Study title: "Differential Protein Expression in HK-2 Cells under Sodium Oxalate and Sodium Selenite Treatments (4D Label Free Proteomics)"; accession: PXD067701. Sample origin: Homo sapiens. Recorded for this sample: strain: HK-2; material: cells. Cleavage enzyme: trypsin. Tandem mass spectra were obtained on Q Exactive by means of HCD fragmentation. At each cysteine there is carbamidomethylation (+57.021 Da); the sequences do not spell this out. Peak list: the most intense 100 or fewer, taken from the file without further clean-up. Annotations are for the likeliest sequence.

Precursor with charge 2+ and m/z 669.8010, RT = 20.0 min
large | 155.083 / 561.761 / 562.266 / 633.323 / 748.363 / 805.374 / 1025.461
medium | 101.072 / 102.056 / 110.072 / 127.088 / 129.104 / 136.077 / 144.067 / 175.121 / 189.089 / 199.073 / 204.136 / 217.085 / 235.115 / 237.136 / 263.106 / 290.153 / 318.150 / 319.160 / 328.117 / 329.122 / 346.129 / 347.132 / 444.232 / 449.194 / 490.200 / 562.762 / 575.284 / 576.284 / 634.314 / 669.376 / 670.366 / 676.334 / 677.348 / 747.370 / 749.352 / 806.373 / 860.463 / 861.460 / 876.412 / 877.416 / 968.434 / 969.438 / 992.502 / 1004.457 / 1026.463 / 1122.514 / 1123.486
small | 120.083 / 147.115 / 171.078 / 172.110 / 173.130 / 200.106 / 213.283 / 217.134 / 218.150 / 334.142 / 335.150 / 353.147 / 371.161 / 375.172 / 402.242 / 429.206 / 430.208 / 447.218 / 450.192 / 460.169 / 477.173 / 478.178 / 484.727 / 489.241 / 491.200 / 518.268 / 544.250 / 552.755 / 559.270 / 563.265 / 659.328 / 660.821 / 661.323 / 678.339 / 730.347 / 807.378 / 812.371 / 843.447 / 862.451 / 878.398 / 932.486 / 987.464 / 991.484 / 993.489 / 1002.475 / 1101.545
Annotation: y1 at 175.12, y2 at 335.15, y3 at 449.19, y5 at 633.32, y7 at 805.37, y8 at 968.43, y8++ at 484.73, y9 at 1025.46, y10 at 1122.51, y10++ at 561.76, b2 at 217.09, b4 at 371.16, y6-H2O at 730.35, y10-H2O++ at 552.76, b2-H2O at 199.07, b4-H2O at 353.15, a2 at 189.09, internal PG-CO at 127.09, internal PG at 155.08, internal PGY at 318.15, internal PGYG at 375.17, internal PGYGD at 490.20, imm. Y at 136.08, internal PGYGD 13C at 491.20, y10++ 13C at 562.27, y10++ 13C2 at 562.76, y10++ 13C3 at 563.27, y7 13C at 806.37, y7 13C2 at 807.38, y8 13C at 969.44, y9 13C at 1026.46
What it could be:
- DTPGYGDAINCR: almost certain, 99%
Modifications: only the fixed ones
Chemical formula: C54H83N17O21S
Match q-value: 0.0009
Source protein: Septin-2 (SEPTIN2, Q15019)
Taxon: Homo sapiens
Termini: one end was not made by the enzyme
Residues whose order the peaks leave open: D1-T2, G6-D7, A8-I9